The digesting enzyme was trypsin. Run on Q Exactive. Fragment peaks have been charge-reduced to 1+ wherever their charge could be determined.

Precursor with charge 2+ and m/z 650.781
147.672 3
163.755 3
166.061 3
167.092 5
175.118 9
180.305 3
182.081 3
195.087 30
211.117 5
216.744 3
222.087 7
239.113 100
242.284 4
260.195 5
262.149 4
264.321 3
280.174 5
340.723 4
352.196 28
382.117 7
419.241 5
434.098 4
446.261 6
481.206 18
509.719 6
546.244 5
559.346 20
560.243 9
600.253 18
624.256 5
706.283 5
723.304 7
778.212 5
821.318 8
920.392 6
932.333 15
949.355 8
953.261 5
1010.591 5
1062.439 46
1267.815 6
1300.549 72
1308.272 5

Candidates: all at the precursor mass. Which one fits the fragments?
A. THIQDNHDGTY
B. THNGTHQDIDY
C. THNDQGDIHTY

Candidate A. The counts of b and y ions that match are 11 for A, 5 for B and 6 for C.

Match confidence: 0.99
Assignments: 182.081 (y1), 211.117 (a2), 239.113 (b2), 352.196 (b3), 481.206 (b8^2), 509.719 (b9^2), 560.243 (b10^2), 600.253 (y10^2), 706.283 (y6), 821.318 (y7), 932.333 (y8-NH3), 949.355 (y8), 1062.439 (y9), 1300.549 (p)